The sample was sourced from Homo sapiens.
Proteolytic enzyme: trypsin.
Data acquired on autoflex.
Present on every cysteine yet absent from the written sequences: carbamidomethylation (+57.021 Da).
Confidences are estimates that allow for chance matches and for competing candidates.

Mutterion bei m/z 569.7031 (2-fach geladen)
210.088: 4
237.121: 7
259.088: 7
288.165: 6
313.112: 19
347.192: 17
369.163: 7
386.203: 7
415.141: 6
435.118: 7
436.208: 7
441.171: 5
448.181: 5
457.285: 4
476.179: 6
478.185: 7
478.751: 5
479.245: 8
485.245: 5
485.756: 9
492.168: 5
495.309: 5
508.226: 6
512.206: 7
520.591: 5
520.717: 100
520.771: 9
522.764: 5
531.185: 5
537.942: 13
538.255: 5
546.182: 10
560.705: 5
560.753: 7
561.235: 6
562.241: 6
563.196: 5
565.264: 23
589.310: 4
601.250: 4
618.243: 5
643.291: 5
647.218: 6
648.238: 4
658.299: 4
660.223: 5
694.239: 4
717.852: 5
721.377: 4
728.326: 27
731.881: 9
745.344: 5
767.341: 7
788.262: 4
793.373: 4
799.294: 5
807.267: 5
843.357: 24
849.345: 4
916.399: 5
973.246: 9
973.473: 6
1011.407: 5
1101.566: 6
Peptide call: GS(+79.97)ADYSMEAK (fairly high)
Modified residues: phosphorylation on S2 | Elemental formula: C43H68N11O21PS | Intensity explained: 41% | Cleavages seen: 4 of 9 | Protein match: Transducin-like enhancer protein 3 (TLE3, Q04726) | Measured neutral mass: 1137.392 Da
Ion assignments:
210.088: 4 none
237.121: 7 none
259.088: 7 none
288.165: 6 none
313.112: 19 b4-98
347.192: 17 y3
369.163: 7 none
386.203: 7 none
415.141: 6 none
435.118: 7 none
436.208: 7 none
441.171: 5 none
448.181: 5 none
457.285: 4 none
476.179: 6 b5-98
478.185: 7 none
478.751: 5 none
479.245: 8 none
485.245: 5 none
485.756: 9 none
492.168: 5 none
495.309: 5 none
508.226: 6 none
512.206: 7 none
520.591: 5 none
520.717: 100 precursor-98^2
520.771: 9 none
522.764: 5 none
531.185: 5 none
537.942: 13 none
538.255: 5 none
546.182: 10 none
560.705: 5 precursor-18^2
560.753: 7 none
561.235: 6 none
562.241: 6 none
563.196: 5 none
565.264: 23 y5
589.310: 4 none
601.250: 4 none
618.243: 5 none
643.291: 5 none
647.218: 6 none
648.238: 4 none
658.299: 4 none
660.223: 5 none
694.239: 4 b7-98
717.852: 5 none
721.377: 4 none
728.326: 27 y6
731.881: 9 none
745.344: 5 none
767.341: 7 none
788.262: 4 none
793.373: 4 none
799.294: 5 none
807.267: 5 none
843.357: 24 y7
849.345: 4 none
916.399: 5 none
973.246: 9 none
973.473: 6 none
1011.407: 5 none
1101.566: 6 none